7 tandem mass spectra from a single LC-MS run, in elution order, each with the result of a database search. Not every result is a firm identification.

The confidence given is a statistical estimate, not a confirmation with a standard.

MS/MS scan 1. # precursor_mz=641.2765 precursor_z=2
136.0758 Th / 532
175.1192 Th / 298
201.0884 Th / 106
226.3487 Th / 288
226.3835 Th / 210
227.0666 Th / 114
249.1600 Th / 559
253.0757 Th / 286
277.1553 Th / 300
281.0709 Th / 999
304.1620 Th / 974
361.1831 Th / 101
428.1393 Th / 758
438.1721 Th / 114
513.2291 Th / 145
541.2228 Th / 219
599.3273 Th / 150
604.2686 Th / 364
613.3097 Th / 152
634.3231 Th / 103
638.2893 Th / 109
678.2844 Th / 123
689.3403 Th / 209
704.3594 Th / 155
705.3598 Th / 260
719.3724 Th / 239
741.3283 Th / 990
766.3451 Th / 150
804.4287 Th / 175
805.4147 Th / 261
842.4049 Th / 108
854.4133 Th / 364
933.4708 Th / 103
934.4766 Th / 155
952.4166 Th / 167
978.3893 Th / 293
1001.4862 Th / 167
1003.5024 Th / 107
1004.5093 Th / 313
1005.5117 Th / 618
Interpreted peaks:
* 175.1192 = y1 +R
* 304.1620 = y2 +E
* 604.2686 = y5 +NAD
* 741.3283 = y6 +H
* 854.4133 = y7 +I
* 1001.4862 = y8 +F
* 281.0709 = b2 +C(pyrocam)H
* 428.1393 = b3 +F
* 541.2228 = b4 +I
* 678.2844 = b5 +H
* 978.3893 = b8 +NAD
* 253.0757 = a2
* 513.2291 = a4
* 438.1721 = int(HNAD)
Top hit: C(pyrocam)HFIHNADER (moderate, 75%)

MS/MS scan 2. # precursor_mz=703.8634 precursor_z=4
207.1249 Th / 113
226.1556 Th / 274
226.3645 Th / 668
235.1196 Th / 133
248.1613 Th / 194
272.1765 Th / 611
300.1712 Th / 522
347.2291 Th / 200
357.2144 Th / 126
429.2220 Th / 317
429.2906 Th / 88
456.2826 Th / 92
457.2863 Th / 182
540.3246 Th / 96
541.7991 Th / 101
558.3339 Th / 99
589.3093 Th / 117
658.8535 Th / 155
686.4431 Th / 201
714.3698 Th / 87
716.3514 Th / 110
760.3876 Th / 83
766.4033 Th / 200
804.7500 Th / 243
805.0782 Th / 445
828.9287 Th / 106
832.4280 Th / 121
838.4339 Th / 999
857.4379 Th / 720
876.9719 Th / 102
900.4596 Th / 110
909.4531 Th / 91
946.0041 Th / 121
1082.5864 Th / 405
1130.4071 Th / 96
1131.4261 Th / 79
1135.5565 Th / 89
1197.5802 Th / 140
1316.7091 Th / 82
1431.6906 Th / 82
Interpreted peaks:
* 760.3876 = y8
* 857.4379 = y9 +P
* 429.2220 = y9++
* 1082.5864 = y11 +PK
* 541.7991 = y11++
* 1316.7091 = y13 +PH
* 658.8535 = y13++
* 876.9719 = y17++
* 714.3698 = y21+++
* 766.4033 = y23+++ +GV
* 804.7500 = y24+++ +N(deam)
* 838.4339 = y25+++ +T
* 900.4596 = y26+++ +W
* 300.1712 = b2 +LW
* 272.1765 = a2
* 207.1249 = int(PH-CO)
* 226.1556 = int(PK)
* 235.1196 = int(PH)
* 805.0782 = y24+++ isotope
Top hit: LWTN(deam)GVGGHHSHVLPHPKPPVESSGGK (moderate, 70%)

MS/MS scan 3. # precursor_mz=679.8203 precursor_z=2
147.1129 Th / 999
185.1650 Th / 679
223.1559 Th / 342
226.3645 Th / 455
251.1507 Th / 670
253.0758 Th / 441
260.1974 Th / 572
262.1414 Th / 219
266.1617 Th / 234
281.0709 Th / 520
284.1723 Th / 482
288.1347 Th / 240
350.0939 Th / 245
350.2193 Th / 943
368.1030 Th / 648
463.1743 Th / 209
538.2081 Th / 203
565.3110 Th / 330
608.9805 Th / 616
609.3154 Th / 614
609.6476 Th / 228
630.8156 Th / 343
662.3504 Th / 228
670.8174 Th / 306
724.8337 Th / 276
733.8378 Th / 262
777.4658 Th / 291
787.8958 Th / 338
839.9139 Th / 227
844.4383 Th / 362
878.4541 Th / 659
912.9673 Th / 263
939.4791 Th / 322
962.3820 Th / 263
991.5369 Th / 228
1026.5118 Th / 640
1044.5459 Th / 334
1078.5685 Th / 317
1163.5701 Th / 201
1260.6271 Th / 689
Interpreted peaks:
* 147.1129 = y1 +K
* 284.1723 = y2 +H
* 878.4541 = y7
* 991.5369 = y8 +L
* 1078.5685 = y9 +S
* 281.0709 = b2 +C(pyrocam)H
* 368.1030 = b3 +S
* 538.2081 = b5 +LG
* 962.3820 = b8 +YNF
* 266.1617 = y2-H2O
* 350.0939 = b3-H2O
* 463.1743 = b4-H2O
* 253.0758 = a2
* 670.8174 = prec-H2O++
Top hit: C(pyrocam)HSLGYNFIHK (moderate, 75%)

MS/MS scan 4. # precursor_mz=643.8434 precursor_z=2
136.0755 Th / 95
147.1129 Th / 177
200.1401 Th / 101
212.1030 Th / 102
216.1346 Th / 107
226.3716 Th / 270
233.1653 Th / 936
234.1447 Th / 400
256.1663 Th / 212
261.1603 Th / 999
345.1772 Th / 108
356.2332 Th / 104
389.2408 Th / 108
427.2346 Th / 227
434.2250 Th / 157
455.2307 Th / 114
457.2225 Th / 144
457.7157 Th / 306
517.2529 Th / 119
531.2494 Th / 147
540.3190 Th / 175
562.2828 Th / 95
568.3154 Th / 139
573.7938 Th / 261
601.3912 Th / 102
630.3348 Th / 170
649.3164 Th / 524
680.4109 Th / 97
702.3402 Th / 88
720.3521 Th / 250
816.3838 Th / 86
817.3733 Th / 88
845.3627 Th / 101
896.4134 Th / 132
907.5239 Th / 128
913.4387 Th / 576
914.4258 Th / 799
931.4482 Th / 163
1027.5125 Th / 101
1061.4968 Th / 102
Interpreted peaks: -
Top hit: no peptide assigned

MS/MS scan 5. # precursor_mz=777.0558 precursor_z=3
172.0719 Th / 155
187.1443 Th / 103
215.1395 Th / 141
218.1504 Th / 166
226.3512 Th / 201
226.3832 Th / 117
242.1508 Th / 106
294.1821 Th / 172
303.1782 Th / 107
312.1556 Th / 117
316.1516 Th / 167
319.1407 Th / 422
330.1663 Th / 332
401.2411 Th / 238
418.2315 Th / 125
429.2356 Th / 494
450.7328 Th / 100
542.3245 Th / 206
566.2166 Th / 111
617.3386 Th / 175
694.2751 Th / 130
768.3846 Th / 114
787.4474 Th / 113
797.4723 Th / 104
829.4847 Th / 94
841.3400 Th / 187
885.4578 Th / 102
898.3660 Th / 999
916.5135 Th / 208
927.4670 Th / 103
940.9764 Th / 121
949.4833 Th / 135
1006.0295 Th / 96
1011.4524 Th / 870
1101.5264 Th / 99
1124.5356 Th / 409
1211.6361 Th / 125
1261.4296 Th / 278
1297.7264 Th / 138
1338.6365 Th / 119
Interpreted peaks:
* 218.1504 = y2 +AK
* 418.2315 = y4 +AE
* 829.4847 = y8
* 916.5135 = y9 +S
* 1211.6361 = y12 +PSQ(-nh3)
* 885.4578 = y17++
* 949.4833 = y18++ +Q
* 1006.0295 = y19++ +I
* 172.0719 = b2 +NG
* 319.1407 = b3 +F
* 330.1663 = y3-NH3
* 940.9764 = y18-NH3++
* 1101.5264 = b10-NH3
Top hit: NGFIQSLKDDPSQ(-nh3)SANLLAEAK (very low, 35%)

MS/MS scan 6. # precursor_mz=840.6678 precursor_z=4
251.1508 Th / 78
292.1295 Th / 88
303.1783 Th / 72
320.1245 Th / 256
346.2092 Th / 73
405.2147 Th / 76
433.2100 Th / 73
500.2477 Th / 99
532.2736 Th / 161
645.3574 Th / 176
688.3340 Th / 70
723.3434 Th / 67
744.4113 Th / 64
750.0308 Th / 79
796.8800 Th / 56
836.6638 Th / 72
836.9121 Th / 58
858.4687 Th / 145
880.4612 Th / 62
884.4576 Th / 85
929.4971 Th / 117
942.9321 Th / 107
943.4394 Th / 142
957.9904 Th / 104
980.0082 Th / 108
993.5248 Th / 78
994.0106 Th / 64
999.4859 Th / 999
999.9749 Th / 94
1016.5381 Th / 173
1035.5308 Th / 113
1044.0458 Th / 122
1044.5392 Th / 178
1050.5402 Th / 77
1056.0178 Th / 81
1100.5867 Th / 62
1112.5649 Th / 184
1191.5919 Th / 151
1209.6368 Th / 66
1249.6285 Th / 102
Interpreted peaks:
* 303.1783 = y2 +QR
* 999.4859 = y8
* 500.2477 = y8++
* 1112.5649 = y9 +L
* 1249.6285 = y10 +H
* 884.4576 = y14++
* 957.9904 = y15++ +F
* 1050.5402 = y17++ +NA
* 723.3434 = b12++
* 796.8800 = b13++ +F
* 942.9321 = b15++ +YE
* 1056.0178 = b17++ +IL
* 750.0308 = b18+++ +H
* 251.1508 = int(LH)
* 943.4394 = b15++ isotope
Top hit: ADNK(cam)FNKEQQNAFYEILHLPNLNEEQR (very low, 10%); alternatively ADNKFNK(cam)EQQNAFYEILHLPNLNEEQR (very low, 10%); alternatively (cam)-ADNKFNKEQQNAFYEILHLPNLNEEQR (very low, 5%)
Same sequence; the site is what is uncertain.

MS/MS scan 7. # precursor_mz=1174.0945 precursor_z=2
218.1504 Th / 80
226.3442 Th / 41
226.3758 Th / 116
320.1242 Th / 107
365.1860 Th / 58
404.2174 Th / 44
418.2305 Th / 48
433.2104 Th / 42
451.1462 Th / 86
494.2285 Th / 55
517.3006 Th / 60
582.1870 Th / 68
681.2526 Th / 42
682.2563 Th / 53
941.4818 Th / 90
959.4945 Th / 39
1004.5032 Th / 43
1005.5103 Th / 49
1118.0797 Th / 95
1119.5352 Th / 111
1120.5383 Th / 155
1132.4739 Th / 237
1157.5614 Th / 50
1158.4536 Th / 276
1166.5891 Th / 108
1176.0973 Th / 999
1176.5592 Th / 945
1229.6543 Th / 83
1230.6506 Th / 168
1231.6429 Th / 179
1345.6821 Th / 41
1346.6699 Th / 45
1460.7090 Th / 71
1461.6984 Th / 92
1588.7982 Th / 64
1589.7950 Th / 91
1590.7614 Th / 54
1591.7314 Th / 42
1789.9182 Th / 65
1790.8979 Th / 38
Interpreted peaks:
* 218.1504 = y2 +AK
* 418.2305 = y4 +AE
* 320.1242 = b3 +N(deam)GF
* 433.2104 = b4 +I
* 1004.5032 = b9
* 1119.5352 = b10 +D
* 1005.5103 = b9 isotope
Top hit: N(deam)GFIQSLKDDPSQSANLLAEAK (moderate, 80%)

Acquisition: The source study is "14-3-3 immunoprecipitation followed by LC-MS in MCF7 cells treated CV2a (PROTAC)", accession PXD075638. This sample is of Homo sapiens origin. Conditions of this sample: strain: MCF7; material: cells; extract: pan-14-3-3 immunoprecipitation. Cleaved with trypsin. Acquisition: HCD on Orbitrap Exploris 480.